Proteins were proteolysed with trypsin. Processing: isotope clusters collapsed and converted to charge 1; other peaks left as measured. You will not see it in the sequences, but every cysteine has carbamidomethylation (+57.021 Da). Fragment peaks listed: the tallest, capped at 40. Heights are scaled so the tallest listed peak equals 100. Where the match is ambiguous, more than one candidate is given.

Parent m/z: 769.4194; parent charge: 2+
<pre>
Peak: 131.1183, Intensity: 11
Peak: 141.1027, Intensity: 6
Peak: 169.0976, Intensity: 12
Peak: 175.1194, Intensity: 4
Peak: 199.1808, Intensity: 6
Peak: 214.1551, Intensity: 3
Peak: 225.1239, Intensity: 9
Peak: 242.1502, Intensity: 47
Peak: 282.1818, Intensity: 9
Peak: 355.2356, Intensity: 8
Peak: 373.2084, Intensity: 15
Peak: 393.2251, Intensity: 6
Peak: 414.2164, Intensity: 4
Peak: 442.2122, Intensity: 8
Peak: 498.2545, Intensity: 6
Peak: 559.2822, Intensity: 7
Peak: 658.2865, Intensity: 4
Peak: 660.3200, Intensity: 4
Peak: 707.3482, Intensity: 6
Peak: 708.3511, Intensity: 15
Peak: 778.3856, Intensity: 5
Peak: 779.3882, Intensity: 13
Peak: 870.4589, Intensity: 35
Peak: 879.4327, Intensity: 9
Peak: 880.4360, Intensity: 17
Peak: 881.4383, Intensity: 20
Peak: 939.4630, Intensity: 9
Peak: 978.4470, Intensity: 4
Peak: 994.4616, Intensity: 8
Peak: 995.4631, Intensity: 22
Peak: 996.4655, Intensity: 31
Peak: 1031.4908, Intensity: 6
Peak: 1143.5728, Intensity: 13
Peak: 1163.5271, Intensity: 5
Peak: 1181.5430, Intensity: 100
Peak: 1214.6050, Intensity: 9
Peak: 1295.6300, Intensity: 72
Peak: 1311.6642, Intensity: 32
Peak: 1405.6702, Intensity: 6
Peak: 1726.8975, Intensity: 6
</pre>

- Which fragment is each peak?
  a2 199.18 | y3 373.21 | y6 660.32 | y8 870.46 | y10 1143.57 | y11 1214.61 | y12 1311.66

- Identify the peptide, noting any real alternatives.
  ILPALCPLTADPEK, probability 99%

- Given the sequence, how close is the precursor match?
  Expected m/z 769.4184; deviation +1.4 ppm.

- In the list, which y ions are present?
  y3, y6, y8, y10, y11 and y12.